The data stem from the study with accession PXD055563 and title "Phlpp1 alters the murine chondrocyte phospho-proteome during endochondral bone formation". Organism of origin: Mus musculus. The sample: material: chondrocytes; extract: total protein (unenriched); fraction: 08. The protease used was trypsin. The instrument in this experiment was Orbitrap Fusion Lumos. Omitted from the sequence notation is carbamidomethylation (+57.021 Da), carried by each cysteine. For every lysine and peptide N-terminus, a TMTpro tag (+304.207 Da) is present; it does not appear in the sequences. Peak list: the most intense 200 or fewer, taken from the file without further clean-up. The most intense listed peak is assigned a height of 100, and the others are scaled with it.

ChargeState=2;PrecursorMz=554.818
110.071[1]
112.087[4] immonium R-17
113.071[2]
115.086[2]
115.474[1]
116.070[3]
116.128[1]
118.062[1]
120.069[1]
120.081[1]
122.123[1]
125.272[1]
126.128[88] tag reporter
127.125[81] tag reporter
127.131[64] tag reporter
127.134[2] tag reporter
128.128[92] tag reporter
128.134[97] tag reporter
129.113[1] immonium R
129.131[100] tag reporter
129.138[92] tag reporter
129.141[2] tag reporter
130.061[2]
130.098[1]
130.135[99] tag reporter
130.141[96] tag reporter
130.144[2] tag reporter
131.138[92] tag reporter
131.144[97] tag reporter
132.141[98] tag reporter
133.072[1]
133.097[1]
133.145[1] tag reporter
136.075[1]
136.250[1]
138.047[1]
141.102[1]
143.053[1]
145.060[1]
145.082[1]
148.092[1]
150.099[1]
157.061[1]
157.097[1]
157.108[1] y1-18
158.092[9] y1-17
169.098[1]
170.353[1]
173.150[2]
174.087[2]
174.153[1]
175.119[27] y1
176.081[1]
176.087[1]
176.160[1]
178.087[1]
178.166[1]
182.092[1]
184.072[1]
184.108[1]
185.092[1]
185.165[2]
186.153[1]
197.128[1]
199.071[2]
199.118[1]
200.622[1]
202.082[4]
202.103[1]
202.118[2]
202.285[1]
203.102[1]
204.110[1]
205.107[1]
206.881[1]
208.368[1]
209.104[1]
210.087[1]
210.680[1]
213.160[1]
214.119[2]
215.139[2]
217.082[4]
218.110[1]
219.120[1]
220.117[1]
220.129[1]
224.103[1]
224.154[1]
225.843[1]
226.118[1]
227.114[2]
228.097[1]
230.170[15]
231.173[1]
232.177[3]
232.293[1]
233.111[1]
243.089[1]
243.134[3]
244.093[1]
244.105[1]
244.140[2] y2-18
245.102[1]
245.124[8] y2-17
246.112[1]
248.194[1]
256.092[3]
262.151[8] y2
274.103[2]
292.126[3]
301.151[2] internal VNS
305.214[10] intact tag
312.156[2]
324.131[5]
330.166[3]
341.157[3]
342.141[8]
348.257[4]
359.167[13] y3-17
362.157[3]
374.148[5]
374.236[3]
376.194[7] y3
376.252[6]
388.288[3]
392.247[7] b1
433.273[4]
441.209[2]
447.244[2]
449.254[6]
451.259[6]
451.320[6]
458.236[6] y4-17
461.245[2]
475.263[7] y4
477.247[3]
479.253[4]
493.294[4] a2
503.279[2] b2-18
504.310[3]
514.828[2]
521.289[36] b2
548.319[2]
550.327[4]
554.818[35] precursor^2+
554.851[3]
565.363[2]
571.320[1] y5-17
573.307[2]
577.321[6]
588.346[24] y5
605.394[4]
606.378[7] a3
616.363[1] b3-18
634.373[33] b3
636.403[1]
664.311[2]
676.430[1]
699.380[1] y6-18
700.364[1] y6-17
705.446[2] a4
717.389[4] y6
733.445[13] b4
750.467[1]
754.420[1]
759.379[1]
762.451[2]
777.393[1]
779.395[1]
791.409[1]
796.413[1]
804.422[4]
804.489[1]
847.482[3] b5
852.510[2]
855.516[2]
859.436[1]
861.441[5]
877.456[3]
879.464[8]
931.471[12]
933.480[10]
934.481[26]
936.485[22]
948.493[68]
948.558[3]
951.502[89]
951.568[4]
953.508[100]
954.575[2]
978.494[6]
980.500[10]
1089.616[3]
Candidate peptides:
1. SEIVNSR (secure)
PTMs: only the fixed ones
Chemical formula: C40[13C]7H82N12[15N]2O16
Calculated mass: 1107.6209 Da
Intensity explained: 69%
Bonds covered: 6 of 6
Neutral mass: 1107.621 Da
Order not shown by the fragments: none